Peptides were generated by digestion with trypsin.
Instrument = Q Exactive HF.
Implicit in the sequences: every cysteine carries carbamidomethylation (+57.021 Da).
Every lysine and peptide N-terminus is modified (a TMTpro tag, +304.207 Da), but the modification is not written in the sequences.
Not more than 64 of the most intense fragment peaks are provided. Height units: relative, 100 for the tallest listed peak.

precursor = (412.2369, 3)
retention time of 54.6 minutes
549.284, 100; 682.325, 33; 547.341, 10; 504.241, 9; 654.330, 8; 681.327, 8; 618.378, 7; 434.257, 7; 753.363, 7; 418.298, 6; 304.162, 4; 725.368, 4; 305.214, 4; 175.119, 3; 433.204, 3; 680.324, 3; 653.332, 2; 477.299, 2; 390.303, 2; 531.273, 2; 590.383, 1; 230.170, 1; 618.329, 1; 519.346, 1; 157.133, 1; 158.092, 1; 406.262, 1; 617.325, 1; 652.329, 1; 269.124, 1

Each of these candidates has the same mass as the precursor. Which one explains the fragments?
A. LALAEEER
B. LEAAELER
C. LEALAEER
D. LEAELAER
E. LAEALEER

C (LEALAEER).

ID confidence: 0.99
Peak identities: 158.092 y1-NH3, 175.119 y1, 304.162 y2, 305.214 tag ion, 390.303 a1, 418.298 b1, 433.204 y3, 504.241 y4, 519.346 a2, 547.341 b2, 590.383 a3, 617.325 y5, 618.378 b3